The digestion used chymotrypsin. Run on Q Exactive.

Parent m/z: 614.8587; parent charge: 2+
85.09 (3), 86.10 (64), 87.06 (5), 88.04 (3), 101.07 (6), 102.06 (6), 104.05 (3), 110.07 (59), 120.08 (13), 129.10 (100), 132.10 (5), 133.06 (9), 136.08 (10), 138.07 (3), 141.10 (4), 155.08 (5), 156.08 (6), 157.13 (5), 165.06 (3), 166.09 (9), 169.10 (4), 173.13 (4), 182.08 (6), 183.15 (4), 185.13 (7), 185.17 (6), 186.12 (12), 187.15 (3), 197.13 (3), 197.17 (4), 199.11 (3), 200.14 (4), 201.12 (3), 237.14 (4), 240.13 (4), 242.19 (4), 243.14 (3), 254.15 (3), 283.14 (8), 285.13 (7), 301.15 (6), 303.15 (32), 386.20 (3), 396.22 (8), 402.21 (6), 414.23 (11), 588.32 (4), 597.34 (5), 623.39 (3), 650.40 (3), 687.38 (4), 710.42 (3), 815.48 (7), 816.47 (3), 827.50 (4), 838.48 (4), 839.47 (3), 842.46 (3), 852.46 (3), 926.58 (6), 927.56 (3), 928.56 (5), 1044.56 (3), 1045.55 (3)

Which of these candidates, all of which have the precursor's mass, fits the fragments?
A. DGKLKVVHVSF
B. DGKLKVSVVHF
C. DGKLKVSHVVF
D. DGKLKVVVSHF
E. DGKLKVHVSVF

Option B. Matched b and y ions by option: 7 for A, 11 for B, 7 for C, 9 for D and 7 for E.

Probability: 99%
Fragment assignments:
86.10: L/I immonium
88.04: a1
110.07: H immonium
120.08: F immonium
166.09: y1
186.12: GK internal
237.14: VH internal
242.19: KL internal
283.14: b3-H2O
285.13: y2-H2O
301.15: b3
303.15: y2
396.22: b4-H2O
402.21: y3
414.23: b4
588.32: y5
623.39: b6-H2O
687.38: y6
710.42: b7-H2O
815.48: y7
827.50: b8
926.58: b9
928.56: y8